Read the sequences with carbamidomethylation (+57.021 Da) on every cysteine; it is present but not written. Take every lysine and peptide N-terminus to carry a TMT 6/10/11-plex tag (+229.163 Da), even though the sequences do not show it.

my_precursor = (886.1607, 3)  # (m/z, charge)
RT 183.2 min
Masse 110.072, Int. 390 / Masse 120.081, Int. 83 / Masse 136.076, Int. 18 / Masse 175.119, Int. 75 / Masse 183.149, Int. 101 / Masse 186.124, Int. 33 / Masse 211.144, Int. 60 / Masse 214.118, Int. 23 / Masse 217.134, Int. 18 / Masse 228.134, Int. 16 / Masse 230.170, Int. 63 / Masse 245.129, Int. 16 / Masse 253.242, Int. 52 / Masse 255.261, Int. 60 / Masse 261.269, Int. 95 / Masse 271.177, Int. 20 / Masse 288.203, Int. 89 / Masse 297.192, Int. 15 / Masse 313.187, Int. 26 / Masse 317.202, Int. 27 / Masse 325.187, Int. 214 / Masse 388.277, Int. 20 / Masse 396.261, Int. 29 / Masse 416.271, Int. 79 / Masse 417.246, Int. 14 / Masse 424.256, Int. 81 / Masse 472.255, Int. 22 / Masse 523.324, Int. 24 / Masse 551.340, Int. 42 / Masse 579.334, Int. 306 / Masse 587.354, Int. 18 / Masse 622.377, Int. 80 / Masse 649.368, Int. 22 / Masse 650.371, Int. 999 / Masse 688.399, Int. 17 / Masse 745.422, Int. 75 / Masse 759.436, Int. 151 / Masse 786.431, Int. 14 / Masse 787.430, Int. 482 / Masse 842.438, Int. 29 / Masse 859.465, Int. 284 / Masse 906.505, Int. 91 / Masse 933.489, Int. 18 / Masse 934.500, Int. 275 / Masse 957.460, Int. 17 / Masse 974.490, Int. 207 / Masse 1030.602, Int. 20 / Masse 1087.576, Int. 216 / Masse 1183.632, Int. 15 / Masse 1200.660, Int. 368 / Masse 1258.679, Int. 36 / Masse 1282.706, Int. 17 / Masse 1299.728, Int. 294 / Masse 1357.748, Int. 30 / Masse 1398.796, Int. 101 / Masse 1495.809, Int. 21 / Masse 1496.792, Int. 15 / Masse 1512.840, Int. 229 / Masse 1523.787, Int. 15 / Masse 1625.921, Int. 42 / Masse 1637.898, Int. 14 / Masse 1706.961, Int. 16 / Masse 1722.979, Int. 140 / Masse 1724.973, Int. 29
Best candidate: SVYAHFPINVVLLDNGTAVEIR
Est. probability: 99%
Chemical formula: C119[13C]4H195N30[15N]O34; Precursor mass error: +0.6 ppm; Share of listed intensity explained: 94%; Bond coverage: 20 of 21; From protein: Large ribosomal subunit protein uL6 (MGAL_10B005528, A0A8B6D5A0); Taxon: Mytilus galloprovincialis; Order not fixed by the main ion series: A18-V19
Fragment assignments: 650.371 (b4) | 787.430 (b5) | 110.072 (immonium H) | 1200.660 (y11) | 579.334 (b3) | 1299.728 (y12) | 859.465 (y8) | 934.500 (b6) | 1512.840 (y14) | 1087.576 (y10) | 325.187 (internal PIN) | 974.490 (y9) | 759.436 (a5) | 1722.979 (y16) | 183.149 (internal PI-CO) | 1398.796 (y13) | 906.505 (a6) | 288.203 (y2) | 120.081 (immonium F) | 424.256 (internal PINV) | 622.377 (a4) | 416.271 (b2) | 175.119 (y1) | 745.422 (y7) | 230.170 (tag ion) | 211.144 (internal PI) | 1625.921 (y15) | 551.340 (a3) | 1258.679 (b9) | 186.124 (internal NV-CO) | 1357.748 (b10) | 842.438 (y8-NH3) | 317.202 (b1) | 313.187 (internal NVV) | 523.324 (internal PINVV) | 214.118 (internal NV) | 472.255 (internal FPIN) | 1495.809 (y14-NH3) | 388.277 (a2) | 271.177 (y2-NH3) | 136.076 (immonium Y) | 217.134 (internal FP-CO) | 587.354 (y5) | 1282.706 (y12-NH3) | 688.399 (y6) | 957.460 (y9-NH3) | 245.129 (internal FP) | 228.134 (internal IN) | 1183.632 (y11-NH3) | 417.246 (y3)

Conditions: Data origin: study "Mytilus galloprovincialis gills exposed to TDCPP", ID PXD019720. Species: Mytilus galloprovincialis. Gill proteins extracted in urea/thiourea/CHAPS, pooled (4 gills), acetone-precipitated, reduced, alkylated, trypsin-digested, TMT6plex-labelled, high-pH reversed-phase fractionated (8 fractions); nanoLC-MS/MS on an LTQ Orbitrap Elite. Sample details: run type: fraction series; material: gills; mixed conditions: control, solvent control (acetone) and TDCPP 10 µg/L at 7 and 28 days; extract: high pH reversed-phase peptide fraction; fraction: fraction 6. Protease used: trypsin. Data acquired on LTQ Orbitrap Elite.